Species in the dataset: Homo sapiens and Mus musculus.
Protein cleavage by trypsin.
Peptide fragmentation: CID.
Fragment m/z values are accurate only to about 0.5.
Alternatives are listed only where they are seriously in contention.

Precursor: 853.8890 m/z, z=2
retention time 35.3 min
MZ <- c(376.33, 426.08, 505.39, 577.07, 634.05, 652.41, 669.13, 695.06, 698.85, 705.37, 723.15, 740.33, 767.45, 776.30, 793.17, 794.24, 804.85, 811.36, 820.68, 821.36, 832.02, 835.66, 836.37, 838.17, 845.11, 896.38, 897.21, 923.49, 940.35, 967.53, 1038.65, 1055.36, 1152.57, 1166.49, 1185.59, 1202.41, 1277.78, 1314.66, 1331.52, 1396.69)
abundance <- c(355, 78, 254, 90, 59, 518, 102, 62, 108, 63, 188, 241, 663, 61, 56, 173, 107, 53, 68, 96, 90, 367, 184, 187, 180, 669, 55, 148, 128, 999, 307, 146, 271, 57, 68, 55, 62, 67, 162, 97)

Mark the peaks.
y1 = 376.33, y2 = 505.39, y3 = 652.41, y4 = 767.45, y5 = 896.38, y6 = 967.53, y7 = 1038.65, y8 = 1152.57, y8++ = 577.07, y10 = 1396.69, y10++ = 698.85, b3 = 426.08, b5 = 669.13, b6 = 740.33, b7 = 811.36, b8 = 940.35, b9 = 1055.36, b10 = 1202.41, b11 = 1331.52, b7-NH3 = 794.24, b10-NH3 = 1185.59, prec-H2O++ = 845.11, y5 isotope = 897.21

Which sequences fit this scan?
YFDENAAEDFEK(tmt)
Estimated confidence: secure, 99%
Competing matches: nothing close

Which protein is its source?
Ubiquitin carboxyl-terminal hydrolase 15 (USP15, Q9Y4E8, Homo sapiens), residues 761 to 772 (other genes whose proteins hold it: 1).

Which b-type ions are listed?
b3, b5, b6, b7, b8, b9, b10 and b11.

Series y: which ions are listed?
y1, y2, y3, y4, y5, y6, y7, y8 and y10.